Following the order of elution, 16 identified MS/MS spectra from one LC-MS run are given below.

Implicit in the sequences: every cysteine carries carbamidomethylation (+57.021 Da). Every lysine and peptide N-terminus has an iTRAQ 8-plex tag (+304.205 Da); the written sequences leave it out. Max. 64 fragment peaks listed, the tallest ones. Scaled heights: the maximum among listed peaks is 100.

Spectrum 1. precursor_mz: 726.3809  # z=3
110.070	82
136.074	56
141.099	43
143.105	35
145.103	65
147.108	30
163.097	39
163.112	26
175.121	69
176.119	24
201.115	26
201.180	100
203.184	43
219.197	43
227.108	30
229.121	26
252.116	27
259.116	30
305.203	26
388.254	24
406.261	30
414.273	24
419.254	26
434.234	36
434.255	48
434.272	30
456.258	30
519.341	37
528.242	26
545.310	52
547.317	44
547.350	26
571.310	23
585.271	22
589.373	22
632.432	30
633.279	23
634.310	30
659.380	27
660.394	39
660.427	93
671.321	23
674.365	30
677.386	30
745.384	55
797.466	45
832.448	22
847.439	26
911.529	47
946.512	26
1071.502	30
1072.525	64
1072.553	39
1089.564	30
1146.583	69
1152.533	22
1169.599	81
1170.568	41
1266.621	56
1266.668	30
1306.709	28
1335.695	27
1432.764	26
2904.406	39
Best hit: ELIHNPPPTEAEVEAAR
Probability correct: 0.99
Runners-up: none
Elemental formula: C88[13C]7H153N26[15N]O31
Theoretical neutral mass: 2176.1431 Da
Precursor mass error: -10.2 ppm
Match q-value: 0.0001
Ion assignments: 110.07 = imm. H, 175.12 = y1, 406.26 = a1, 434.26 = b1, 456.26 = b5^2, 519.34 = a2, 545.31 = y5, 547.35 = b2, 632.43 = a3, 660.43 = b3, 745.38 = y7, 797.47 = b4, 911.53 = b5, 1072.53 = y10, 1152.53 = y11-NH3, 1169.60 = y11, 1266.62 = y12, 1432.76 = b10

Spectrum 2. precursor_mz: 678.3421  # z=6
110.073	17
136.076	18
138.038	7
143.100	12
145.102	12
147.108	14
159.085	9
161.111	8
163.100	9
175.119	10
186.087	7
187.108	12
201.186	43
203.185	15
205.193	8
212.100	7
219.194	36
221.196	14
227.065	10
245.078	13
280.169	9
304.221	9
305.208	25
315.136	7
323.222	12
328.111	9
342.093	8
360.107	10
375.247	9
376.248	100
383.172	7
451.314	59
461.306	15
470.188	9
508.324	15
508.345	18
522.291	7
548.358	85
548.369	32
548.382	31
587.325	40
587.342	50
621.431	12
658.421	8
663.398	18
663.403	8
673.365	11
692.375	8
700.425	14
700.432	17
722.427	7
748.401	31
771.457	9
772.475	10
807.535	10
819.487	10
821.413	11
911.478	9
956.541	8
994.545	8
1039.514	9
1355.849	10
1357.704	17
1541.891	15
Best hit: APNLANAGPKPESSSVAQDDEDVDETGVDPK
Probability correct: 0.90
Runners-up: none
Elemental formula: C151[13C]21H278N45[15N]3O64
Theoretical neutral mass: 4064.0590 Da
Precursor mass error: -12.3 ppm
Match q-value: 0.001
Ion assignments: 305.21 = whole tag, 376.25 = b1, 451.31 = y1, 548.37 = y2, 587.34 = b3, 663.40 = y3, 700.43 = b4, 771.46 = b5, 819.49 = y5, 956.54 = b7

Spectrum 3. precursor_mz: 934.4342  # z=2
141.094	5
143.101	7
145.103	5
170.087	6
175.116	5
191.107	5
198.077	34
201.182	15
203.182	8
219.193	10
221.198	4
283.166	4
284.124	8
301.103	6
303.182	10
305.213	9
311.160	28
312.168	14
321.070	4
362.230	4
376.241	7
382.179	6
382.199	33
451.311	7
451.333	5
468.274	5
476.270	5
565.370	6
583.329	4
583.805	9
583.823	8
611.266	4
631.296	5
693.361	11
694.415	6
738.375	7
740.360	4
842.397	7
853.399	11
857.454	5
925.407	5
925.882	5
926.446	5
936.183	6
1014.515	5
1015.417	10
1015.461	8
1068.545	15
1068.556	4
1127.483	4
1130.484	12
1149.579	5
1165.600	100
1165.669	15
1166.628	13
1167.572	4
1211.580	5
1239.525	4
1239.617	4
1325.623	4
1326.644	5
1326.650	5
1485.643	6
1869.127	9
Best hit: GNFDDFESGYEQR
Probability correct: 0.90
Runners-up: none
Elemental formula: C74[13C]7H114N21[15N]O29
Theoretical neutral mass: 1866.8327 Da
Precursor mass error: +11.3 ppm
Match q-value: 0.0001
Ion assignments: 175.12 = y1, 303.18 = y2, 305.21 = whole tag, 362.23 = b1, 476.27 = b2, 738.38 = b4, 853.40 = b5, 925.41 = p-H2O^2, 1015.46 = y8, 1130.48 = y9

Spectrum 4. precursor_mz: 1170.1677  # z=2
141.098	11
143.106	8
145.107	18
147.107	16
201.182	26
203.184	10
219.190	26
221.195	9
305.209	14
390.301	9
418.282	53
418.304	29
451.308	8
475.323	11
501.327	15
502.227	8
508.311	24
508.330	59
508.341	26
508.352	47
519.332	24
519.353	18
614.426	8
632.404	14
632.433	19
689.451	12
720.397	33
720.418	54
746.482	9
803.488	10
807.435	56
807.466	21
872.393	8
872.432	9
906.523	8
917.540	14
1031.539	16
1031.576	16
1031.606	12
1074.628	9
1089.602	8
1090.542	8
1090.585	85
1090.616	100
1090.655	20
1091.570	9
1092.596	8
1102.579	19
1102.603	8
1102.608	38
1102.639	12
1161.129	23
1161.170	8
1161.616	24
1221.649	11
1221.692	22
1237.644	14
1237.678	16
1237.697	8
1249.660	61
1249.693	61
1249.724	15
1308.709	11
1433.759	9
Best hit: LTLGGGNNAFPSVSPDGK
Probability correct: 0.99
Runners-up: none
Elemental formula: C89[13C]14H167N27[15N]2O32
Theoretical neutral mass: 2338.2742 Da
Precursor mass error: +19.9 ppm
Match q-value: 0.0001
Ion assignments: 390.30 = a1, 418.30 = b1, 501.33 = b2-H2O, 508.34 = y2, 519.35 = b2, 614.43 = b3-H2O, 632.43 = b3, 689.45 = b4, 720.42 = y4, 746.48 = b5, 803.49 = b6, 807.47 = y5, 906.52 = y6, 917.54 = b7, 1031.58 = b8, 1074.63 = a9, 1090.62 = y8, 1102.61 = b9, 1161.13 = p-H2O^2, 1161.62 = p-NH3^2, 1221.69 = a10, 1237.68 = y9, 1249.69 = b10, 1308.71 = y10, 1433.76 = b12

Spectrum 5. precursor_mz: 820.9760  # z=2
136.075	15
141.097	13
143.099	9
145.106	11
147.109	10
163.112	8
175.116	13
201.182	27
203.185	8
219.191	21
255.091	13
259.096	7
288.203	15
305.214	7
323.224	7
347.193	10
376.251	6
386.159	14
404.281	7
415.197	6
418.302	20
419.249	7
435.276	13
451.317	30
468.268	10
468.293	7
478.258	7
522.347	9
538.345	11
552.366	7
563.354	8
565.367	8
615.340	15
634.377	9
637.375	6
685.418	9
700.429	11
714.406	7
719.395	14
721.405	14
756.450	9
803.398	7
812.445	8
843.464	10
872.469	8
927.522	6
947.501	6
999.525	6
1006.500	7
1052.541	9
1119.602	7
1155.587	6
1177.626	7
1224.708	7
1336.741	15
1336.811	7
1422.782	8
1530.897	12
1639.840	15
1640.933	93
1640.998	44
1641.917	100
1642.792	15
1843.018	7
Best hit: YFVEYIAK
Probability correct: 0.90
Runners-up: none
Elemental formula: C66[13C]14H121N15[15N]2O19
Theoretical neutral mass: 1639.9435 Da
Precursor mass error: -3.7 ppm
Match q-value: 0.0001
Ion assignments: 136.08 = imm. Y, 451.32 = y1, 468.27 = b1, 522.35 = y2, 615.34 = b2, 714.41 = b3, 812.45 = p-NH3^2, 843.46 = b4, 927.52 = y5, 1006.50 = b5, 1119.60 = b6, 1640.93 = p

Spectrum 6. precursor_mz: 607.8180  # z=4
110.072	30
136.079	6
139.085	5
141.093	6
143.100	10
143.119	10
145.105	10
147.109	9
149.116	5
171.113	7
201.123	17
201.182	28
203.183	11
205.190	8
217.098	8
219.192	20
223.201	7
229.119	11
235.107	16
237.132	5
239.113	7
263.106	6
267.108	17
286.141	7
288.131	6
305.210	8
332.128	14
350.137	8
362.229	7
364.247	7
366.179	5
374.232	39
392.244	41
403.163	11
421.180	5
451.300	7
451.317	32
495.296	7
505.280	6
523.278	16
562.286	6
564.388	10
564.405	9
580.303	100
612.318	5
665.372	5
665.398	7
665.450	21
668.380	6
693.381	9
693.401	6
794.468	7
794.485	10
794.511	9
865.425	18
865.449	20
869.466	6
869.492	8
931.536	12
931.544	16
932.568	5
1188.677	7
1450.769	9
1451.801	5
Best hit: SMGLGDLDFSAVHETLK
Probability correct: 0.99
Runners-up: none
Elemental formula: C93[13C]14H174N26[15N]2O33S
Theoretical neutral mass: 2427.2929 Da
Precursor mass error: -20.6 ppm
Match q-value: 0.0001
Ion assignments: 110.07 = imm. H, 171.11 = int(GL), 201.12 = int(DL-CO), 229.12 = int(DL), 235.11 = int(FS), 237.13 = int(VH), 239.11 = int(HE-CO), 267.11 = int(HE), 305.21 = whole tag, 364.25 = a1, 392.24 = b1, 451.32 = y1, 495.30 = a2, 505.28 = b2-H2O, 523.28 = b2, 562.29 = b3-H2O, 564.41 = y2, 580.30 = b3, 665.45 = y3, 668.38 = y9^2, 693.38 = b4, 794.49 = y4, 865.45 = b6, 931.54 = y5, 1188.68 = y8, 1450.77 = y10

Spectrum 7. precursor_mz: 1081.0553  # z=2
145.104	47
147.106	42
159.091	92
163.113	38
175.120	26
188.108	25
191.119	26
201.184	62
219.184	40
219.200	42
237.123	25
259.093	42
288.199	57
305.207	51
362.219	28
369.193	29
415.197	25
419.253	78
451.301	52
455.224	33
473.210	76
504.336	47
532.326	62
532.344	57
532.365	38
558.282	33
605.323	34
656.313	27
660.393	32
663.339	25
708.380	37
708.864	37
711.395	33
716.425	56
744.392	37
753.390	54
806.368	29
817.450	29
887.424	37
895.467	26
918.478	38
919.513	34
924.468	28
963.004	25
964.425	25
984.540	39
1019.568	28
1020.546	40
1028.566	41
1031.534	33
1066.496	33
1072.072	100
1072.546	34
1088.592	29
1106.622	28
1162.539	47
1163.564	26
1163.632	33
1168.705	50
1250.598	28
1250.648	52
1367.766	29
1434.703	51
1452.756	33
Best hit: NLPSTTTSGSTTASGWAAF
Probability correct: 0.90
Runners-up: none
Elemental formula: C87[13C]7H145N24[15N]O33
Theoretical neutral mass: 2160.0642 Da
Precursor mass error: +14.7 ppm
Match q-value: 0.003
Ion assignments: 159.09 = imm. W, 237.12 = y2, 419.25 = b1, 504.34 = a2, 532.34 = b2, 716.43 = b4, 1019.57 = b7, 1072.55 = p-NH3^2, 1088.59 = b8-H2O, 1163.63 = b9, 1250.65 = b10, 1452.76 = b12

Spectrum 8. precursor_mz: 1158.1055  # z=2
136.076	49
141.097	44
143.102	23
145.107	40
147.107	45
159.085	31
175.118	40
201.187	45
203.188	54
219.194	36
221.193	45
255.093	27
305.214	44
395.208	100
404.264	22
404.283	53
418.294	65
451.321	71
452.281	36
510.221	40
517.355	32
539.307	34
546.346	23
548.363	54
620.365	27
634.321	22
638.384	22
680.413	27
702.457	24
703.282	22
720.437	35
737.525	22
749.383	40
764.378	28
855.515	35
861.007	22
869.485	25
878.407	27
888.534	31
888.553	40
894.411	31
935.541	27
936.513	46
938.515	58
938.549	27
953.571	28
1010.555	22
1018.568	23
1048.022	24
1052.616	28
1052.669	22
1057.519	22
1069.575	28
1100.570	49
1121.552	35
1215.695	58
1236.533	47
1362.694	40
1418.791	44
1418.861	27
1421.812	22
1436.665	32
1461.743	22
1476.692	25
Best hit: VLYSSVVYPHNYGFIPR
Probability correct: 0.90
Runners-up: none
Elemental formula: C104[13C]7H163N26[15N]O27
Theoretical neutral mass: 2314.2417 Da
Precursor mass error: -19.5 ppm
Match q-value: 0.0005
Ion assignments: 136.08 = imm. Y, 175.12 = y1, 305.21 = whole tag, 404.28 = b1, 517.36 = b2, 935.54 = b6-H2O, 953.57 = b6, 1052.62 = b7, 1100.57 = y9, 1215.70 = b8, 1362.69 = y11, 1461.74 = y12

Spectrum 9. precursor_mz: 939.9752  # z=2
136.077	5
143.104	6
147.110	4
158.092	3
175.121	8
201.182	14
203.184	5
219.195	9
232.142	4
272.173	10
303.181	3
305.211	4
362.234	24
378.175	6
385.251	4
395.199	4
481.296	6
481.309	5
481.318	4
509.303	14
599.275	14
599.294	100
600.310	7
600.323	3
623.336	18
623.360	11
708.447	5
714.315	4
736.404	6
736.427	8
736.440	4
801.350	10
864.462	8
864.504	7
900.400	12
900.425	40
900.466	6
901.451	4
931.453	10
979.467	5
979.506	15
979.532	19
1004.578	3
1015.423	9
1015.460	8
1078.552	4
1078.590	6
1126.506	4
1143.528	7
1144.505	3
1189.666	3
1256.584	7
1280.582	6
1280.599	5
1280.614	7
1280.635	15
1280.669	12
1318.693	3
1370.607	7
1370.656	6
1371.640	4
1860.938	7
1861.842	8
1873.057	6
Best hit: GFNLQDVSDGFYGR
Probability correct: 0.99
Runners-up: none
Elemental formula: C77[13C]7H123N22[15N]O26
Theoretical neutral mass: 1877.9215 Da
Precursor mass error: +7.6 ppm
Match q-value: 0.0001
Ion assignments: 136.08 = imm. Y, 158.09 = y1-NH3, 175.12 = y1, 232.14 = y2, 305.21 = whole tag, 362.23 = b1, 378.18 = y3-NH3, 395.20 = y3, 481.31 = a2, 509.30 = b2, 599.29 = y5, 623.34 = b3, 714.32 = y6, 736.43 = b4, 801.35 = y7, 864.50 = b5, 900.43 = y8, 931.45 = p-NH3^2, 979.51 = b6, 1015.46 = y9, 1078.59 = b7, 1143.53 = y10, 1256.58 = y11, 1280.64 = b9, 1370.66 = y12

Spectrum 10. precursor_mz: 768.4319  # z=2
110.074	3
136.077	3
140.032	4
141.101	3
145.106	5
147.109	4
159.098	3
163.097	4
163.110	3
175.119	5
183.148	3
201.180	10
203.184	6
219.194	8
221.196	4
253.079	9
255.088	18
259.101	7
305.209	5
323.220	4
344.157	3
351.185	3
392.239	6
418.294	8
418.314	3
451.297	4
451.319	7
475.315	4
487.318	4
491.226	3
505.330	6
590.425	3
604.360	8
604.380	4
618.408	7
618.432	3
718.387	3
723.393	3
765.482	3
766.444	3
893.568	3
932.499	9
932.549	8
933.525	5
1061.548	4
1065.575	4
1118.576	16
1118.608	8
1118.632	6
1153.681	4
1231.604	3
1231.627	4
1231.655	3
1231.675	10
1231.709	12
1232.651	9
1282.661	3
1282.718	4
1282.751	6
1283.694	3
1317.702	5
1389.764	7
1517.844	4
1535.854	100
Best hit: LGEPITLFGER
Probability correct: 0.90
Runners-up: none
Elemental formula: C63[13C]7H114N17[15N]O20
Theoretical neutral mass: 1534.8662 Da
Precursor mass error: -11.0 ppm
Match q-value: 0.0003
Ion assignments: 175.12 = y1, 305.21 = whole tag, 344.16 = y3-NH3, 418.29 = b1, 475.32 = b2, 491.23 = y4-NH3, 604.36 = b3, 932.50 = y8, 1061.55 = y9, 1118.58 = y10, 1535.85 = p

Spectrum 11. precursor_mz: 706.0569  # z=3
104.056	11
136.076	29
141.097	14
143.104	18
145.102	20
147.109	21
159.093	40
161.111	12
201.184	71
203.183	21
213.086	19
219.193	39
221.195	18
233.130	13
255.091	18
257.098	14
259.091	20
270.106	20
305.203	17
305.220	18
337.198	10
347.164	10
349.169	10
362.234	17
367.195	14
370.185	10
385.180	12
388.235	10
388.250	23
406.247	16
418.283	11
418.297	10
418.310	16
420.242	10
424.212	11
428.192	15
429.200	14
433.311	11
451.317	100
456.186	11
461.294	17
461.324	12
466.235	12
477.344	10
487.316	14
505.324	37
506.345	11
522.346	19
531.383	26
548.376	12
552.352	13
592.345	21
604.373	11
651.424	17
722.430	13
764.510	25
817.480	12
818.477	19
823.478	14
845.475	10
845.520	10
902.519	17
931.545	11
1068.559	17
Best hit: ILYEMGGVAENIAK
Probability correct: 0.90
Runners-up: none
Elemental formula: C81[13C]14H158N22[15N]2O27S
Theoretical neutral mass: 2115.1859 Da
Precursor mass error: -17.5 ppm
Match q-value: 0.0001
Ion assignments: 104.06 = imm. M, 136.08 = imm. Y, 418.30 = b1, 451.32 = y1, 505.32 = y2-NH3, 522.35 = y2, 531.38 = b2, 823.48 = b4, 931.55 = y6-H2O, 1068.56 = b7

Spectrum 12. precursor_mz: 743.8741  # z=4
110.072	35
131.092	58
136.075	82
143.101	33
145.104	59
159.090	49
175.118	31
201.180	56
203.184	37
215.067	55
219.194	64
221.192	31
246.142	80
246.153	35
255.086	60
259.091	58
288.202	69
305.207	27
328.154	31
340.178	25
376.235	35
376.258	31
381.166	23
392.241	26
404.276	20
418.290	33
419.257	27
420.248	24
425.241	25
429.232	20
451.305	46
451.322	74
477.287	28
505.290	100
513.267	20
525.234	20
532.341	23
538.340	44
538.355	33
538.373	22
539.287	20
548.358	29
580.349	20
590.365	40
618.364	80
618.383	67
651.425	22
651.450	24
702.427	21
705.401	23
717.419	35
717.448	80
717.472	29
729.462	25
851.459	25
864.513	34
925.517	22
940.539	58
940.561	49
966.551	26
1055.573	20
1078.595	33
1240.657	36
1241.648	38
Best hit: AEIVFEGDGGGYYAWSSPMLSK
Probability correct: 0.90
Runners-up: none
Elemental formula: C122[13C]14H202N30[15N]2O40S
Theoretical neutral mass: 2971.4887 Da
Precursor mass error: -7.2 ppm
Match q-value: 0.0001
Ion assignments: 136.08 = imm. Y, 159.09 = imm. W, 451.32 = y1, 505.29 = b2, 538.36 = y2, 618.38 = b3, 651.43 = y3, 717.45 = b4, 864.51 = b5, 966.55 = y6

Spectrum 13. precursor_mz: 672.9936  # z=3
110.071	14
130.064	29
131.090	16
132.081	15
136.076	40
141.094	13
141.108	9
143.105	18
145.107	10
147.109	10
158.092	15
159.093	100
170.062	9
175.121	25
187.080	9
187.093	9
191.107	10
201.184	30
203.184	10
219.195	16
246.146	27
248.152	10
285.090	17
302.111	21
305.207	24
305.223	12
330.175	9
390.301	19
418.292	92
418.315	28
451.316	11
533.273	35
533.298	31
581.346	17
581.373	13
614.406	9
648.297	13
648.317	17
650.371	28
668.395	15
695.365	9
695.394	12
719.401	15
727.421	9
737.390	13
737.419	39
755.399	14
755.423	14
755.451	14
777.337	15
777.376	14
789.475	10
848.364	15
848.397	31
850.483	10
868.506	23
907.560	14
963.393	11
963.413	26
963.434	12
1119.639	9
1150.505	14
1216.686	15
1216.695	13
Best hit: IYSSLWDAEDWATR
Probability correct: 0.99
Runners-up: none
Elemental formula: C85[13C]7H133N22[15N]O28
Theoretical neutral mass: 2015.9896 Da
Precursor mass error: -15.2 ppm
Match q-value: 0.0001
Ion assignments: 136.08 = imm. Y, 158.09 = y1-NH3, 159.09 = imm. W, 175.12 = y1, 302.11 = int(WD), 330.18 = y3-NH3, 390.30 = a1, 418.29 = b1, 533.27 = y4, 648.32 = y5, 650.37 = b3-H2O, 668.40 = b3, 737.42 = b4-H2O, 755.42 = b4, 777.34 = y6, 848.40 = y7, 850.48 = b5-H2O, 868.51 = b5, 963.41 = y8

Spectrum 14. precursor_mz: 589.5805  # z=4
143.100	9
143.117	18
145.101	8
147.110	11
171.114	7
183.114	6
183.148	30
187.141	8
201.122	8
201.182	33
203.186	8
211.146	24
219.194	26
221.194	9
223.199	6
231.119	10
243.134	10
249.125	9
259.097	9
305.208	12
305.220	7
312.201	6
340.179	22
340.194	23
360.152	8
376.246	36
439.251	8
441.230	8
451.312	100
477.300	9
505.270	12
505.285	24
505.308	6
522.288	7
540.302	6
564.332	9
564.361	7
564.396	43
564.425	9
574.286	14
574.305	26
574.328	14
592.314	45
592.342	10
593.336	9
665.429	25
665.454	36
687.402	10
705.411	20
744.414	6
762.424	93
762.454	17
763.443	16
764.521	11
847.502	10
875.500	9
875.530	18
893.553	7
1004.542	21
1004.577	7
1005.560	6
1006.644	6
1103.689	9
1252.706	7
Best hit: AESLGIEFTPLEVTLK
Probability correct: 0.99
Runners-up: none
Elemental formula: C94[13C]14H179N23[15N]2O32
Theoretical neutral mass: 2354.3558 Da
Precursor mass error: -26.7 ppm
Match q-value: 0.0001
Ion assignments: 201.12 = int(SL), 243.13 = int(IE), 305.21 = whole tag, 376.25 = b1, 439.25 = int(PLEV), 441.23 = int(TPLE), 451.31 = y1, 477.30 = a2, 505.29 = b2, 540.30 = int(PLEVT), 564.33 = a3, 564.40 = y2, 574.31 = b3-H2O, 592.31 = b3, 665.45 = y3, 687.40 = b4-H2O, 705.41 = b4, 744.41 = b5-H2O, 762.42 = b5, 764.52 = y4, 875.50 = b6, 875.53 = y5-H2O, 893.55 = y5, 1004.54 = b7, 1006.64 = y6, 1103.69 = y7

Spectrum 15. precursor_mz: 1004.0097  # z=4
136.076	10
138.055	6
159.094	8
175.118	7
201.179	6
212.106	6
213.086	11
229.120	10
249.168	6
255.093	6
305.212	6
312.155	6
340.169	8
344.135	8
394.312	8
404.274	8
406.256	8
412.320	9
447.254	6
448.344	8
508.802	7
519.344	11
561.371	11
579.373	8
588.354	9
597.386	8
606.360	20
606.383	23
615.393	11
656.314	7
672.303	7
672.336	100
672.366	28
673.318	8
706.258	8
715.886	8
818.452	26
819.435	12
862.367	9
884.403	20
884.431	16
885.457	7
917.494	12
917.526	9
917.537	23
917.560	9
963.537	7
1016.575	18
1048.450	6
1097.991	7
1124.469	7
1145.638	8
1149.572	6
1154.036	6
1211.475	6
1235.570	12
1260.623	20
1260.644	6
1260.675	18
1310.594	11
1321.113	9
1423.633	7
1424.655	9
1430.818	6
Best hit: TLSPDVVEDLGIYIVSFDRPGYGESDPDPNQTGR
Probability correct: 0.90
Runners-up: none
Elemental formula: C169[13C]7H270N45[15N]O61
Theoretical neutral mass: 4011.9645 Da
Precursor mass error: +11.3 ppm
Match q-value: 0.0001
Ion assignments: 136.08 = imm. Y, 175.12 = y1, 305.21 = whole tag, 312.16 = int(PDV), 406.26 = b1, 519.34 = b2, 588.35 = b3-H2O, 606.38 = b3, 672.34 = y6, 818.45 = b5, 884.43 = y8, 917.53 = b6, 1016.58 = b7, 1145.64 = b8, 1154.04 = y21^2, 1235.57 = y22^2, 1260.68 = b9

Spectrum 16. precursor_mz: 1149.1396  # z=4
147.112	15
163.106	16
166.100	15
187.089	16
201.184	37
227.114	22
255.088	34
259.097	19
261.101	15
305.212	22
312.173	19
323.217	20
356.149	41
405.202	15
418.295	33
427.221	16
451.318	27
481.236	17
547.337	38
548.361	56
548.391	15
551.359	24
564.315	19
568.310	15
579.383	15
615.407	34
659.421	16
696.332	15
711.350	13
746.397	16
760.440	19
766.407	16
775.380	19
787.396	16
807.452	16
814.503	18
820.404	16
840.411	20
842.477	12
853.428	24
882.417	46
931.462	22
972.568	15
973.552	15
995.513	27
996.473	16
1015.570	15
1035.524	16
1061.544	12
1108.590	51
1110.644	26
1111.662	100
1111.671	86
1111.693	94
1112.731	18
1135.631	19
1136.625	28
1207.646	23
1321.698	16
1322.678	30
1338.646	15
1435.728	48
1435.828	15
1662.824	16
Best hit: IEPGLSAYADNPEEAAESLIPLLDEAQDIIPPQLQPK
Probability correct: 0.90
Runners-up: none
Elemental formula: C192[13C]14H330N48[15N]2O67
Theoretical neutral mass: 4592.4363 Da
Precursor mass error: +20.2 ppm
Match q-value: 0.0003
Ion assignments: 305.21 = whole tag, 418.30 = b1, 451.32 = y1, 547.34 = b2, 548.36 = y2, 564.32 = int(PPQLQ), 814.50 = b5, 972.57 = b7, 1111.67 = y7, 1135.63 = b8, 1321.70 = b10, 1435.73 = b11, 1435.83 = y10-NH3

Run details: The biological source of the sample is Arachis hypogaea. The protein sample was treated with trypsin for digestion. MS/MS acquired on TripleTOF 5600.